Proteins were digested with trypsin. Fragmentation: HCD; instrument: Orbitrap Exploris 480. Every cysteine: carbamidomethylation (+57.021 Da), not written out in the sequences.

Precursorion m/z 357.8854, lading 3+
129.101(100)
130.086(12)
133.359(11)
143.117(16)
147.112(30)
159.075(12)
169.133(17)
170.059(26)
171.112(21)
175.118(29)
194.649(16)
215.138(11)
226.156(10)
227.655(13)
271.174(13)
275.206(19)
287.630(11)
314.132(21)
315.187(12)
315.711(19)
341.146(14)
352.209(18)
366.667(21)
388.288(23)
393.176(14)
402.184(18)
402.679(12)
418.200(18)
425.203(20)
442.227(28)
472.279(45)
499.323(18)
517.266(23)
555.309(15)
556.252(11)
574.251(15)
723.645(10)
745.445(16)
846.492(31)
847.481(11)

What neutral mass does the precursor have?
Neutral mass: 1070.634 Da; formula: (m/z − 1.00728) × 3.

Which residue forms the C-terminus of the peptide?
K, lysine.

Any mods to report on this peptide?
No modifications to list.

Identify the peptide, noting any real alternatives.
KPTDLELKK
Conf.: very high

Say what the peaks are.
y1 = 147.112, y2 = 275.206, y3 = 388.288, y3(2+) = 194.649, y5(2+) = 315.711, y6 = 745.445, y7 = 846.492, y8(2+) = 472.279, y8(3+) = 315.187, b2 = 226.156, b4 = 442.227, b5 = 555.309, y1-H2O = 129.101, y1-NH3 = 130.086, y4-H2O = 499.323, b4-NH3 = 425.203, p-NH3(3+) = 352.209, int. PTD = 314.132